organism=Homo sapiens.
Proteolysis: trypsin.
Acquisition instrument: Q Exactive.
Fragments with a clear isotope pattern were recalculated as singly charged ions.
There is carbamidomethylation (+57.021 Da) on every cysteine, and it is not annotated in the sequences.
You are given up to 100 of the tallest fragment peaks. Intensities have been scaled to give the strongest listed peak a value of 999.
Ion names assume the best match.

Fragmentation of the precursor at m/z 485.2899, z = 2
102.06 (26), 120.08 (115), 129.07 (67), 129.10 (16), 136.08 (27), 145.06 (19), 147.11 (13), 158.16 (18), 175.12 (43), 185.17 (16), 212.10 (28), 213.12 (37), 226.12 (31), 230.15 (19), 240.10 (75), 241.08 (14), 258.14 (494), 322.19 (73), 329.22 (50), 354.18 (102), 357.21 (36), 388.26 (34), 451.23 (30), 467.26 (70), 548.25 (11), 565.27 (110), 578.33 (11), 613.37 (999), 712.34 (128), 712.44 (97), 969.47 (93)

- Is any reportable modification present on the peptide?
  Modifications to report: none.

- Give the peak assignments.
  147.11 = y1+ +K, 388.26 = y3+ +QI, 613.37 = y5+ +PQ, 712.44 = y6+ +V, 145.06 = b2+ +SG, 258.14 = b3+ +L, 357.21 = b4+ +V, 129.10 = y1-H2O+, 230.15 = a3+, 329.22 = a4+, 226.12 = PQ internal, 354.18 = PQQ internal, 467.26 = PQQI internal

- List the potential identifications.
    SGLVPQQIK | 99%

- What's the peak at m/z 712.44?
  m/z 712.44: y6+, the last 6 residues (VPQQIK), charge 1+.

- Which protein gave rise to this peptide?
  Vigilin (HDLBP, Q00341), residues 17 to 25.

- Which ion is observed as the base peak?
  At m/z 613.37 the ion is y5+, which denotes the last 5 residues (PQQIK), charge 1+.